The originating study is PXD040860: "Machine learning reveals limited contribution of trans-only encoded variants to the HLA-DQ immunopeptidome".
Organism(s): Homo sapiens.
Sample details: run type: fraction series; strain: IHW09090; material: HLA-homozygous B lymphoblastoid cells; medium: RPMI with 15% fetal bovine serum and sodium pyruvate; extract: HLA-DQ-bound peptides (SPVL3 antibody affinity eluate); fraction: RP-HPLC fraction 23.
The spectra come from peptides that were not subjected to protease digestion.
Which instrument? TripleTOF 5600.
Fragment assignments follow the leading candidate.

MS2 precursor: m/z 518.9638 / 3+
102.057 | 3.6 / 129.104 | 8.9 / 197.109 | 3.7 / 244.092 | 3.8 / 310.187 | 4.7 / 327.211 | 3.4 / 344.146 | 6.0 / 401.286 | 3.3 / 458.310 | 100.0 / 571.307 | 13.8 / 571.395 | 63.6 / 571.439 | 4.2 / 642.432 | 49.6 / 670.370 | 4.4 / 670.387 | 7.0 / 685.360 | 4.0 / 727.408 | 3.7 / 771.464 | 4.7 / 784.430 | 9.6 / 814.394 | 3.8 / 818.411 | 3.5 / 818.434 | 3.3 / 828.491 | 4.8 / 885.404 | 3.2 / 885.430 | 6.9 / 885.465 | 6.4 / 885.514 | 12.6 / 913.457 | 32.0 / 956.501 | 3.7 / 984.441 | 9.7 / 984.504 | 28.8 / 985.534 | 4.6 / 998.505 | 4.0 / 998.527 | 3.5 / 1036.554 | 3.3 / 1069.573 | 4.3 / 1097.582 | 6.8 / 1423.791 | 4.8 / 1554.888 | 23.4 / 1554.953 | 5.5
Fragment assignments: 401.286 = y3 | 458.310 = y4 | 571.395 = y5 | 642.432 = y6 | 771.464 = y7 | 828.491 = y8 | 885.514 = y9 | 571.307 = b5 | 670.370 = b6 | 727.408 = b7 | 784.430 = b8 | 913.457 = b9 | 984.504 = b10 | 1097.582 = b11 | 1423.791 = b14 | 885.465 = a9 | 956.501 = a10 | 1554.888 = precursor | 244.092 = GGE internal | 327.211 = LGR internal | 344.146 = VDE internal
Candidates, best first:
#1 VKVDEVGGEALGRLL - 99%
PTMs: none | Chemical formula: C68H119N19O22 | Calculated monoisotopic mass: 1553.8777 Da | Matched intensity: 81% | Cleavages seen: 9 of 14 | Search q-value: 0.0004 | Observed mass: 1553.870 Da | Order taken from the database: V1-E5, R13-L14